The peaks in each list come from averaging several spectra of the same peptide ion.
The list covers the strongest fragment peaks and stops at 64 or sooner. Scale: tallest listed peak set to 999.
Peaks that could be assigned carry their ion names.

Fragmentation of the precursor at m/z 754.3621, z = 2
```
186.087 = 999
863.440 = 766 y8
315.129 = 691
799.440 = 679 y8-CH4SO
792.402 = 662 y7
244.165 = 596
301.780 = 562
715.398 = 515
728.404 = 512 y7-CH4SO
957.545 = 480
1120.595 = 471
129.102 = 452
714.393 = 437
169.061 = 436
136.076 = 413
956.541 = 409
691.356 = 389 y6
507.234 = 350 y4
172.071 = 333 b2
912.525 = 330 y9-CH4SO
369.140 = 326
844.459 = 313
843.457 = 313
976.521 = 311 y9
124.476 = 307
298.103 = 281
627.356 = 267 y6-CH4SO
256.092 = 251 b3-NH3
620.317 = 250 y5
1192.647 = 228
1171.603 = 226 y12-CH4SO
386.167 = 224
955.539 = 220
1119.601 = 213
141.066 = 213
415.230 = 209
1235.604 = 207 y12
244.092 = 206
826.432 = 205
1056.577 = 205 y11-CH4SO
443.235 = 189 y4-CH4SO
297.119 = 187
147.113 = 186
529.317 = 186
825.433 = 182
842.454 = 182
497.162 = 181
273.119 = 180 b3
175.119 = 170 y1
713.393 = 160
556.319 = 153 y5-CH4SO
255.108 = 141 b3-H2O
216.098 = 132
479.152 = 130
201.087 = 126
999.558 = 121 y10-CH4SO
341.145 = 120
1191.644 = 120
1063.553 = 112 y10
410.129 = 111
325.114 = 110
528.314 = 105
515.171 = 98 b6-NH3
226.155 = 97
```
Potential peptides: {"NGTDGSLATAINAM[Oxidation]R": 0.99}
Modified residues: oxidation on M14 | Explained intensity: 36%

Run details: Species of origin: Escherichia coli. Ion dissociation was performed by HCD.